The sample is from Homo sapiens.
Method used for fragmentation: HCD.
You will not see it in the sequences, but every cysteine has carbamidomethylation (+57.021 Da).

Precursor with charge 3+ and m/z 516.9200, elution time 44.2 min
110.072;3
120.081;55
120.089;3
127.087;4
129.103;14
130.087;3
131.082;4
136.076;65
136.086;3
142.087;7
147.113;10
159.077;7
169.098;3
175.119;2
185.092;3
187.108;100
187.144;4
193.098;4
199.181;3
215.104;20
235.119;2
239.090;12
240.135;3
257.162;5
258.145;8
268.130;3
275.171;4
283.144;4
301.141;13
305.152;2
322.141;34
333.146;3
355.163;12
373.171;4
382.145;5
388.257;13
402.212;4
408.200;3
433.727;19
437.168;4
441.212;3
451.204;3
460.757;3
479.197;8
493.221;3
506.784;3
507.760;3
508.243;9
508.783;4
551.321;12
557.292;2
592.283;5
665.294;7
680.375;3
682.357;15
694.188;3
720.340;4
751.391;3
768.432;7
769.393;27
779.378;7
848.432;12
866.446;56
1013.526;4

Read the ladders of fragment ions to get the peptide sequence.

The 3+ precursor ion, m/z 516.9200, has neutral mass 1547.738 Da.

From a start of water plus a proton (19.018), the y ions read from the C-terminal end:
y1 147.113: +128.095 = K
y2 275.171: +128.058 = Q
y3 388.257: +113.086 = L/I
y4 551.321: +163.064 = Y
y5 682.357: +131.036 = M
y6 769.393: +87.036 = S
y7 866.446: +97.053 = P
y8 1013.526: +147.080 = F
Subtracting the last y ion from MH+: 535.22 = an unread stretch

b series (read from the N-terminus; start 1.007, a proton):
b2 215.104: +214.097 = possibly D + V (order not shown)
b4 373.171: +158.067 = possibly A + S, or G + T (order not shown)

Joining the ladders at b 373.171 and y 1013.526: 163.06 = Y

Sequence with mass gaps: [214.097 Da][158.067 Da]YFPSMYLQK. L stands for leucine or isoleucine, which have the same mass.

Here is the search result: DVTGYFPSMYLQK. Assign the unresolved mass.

DV weighs 214.095, for the gap of 214.097.
TG weighs 158.069, for the gap of 158.067.
The whole peptide comes to 1547.733 Da, against 1547.738 measured.

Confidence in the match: high
Fragment assignments: 120.081: imm. F | 129.103: y1-18 | 130.087: y1-17 | 131.082: int(TG-28) | 136.076: imm. Y | 147.113: y1 | 159.077: int(TG) | 185.092: int(PS) | 187.108: a2 | 215.104: b2 | 257.162: y2-18 | 258.145: y2-17 | 275.171: y2 | 322.141: int(TGY) | 355.163: b4-18 | 373.171: b4 | 382.145: int(SMY) | 388.257: y3 | 433.727: y7^2 | 479.197: int(PSMY) | 551.321: y4 | 592.283: int(PSMYL) | 665.294: b6-18 | 682.357: y5 | 720.340: int(PSMYLQ) | 751.391: y6-18 | 769.393: y6 | 848.432: y7-18 | 866.446: y7 | 1013.526: y8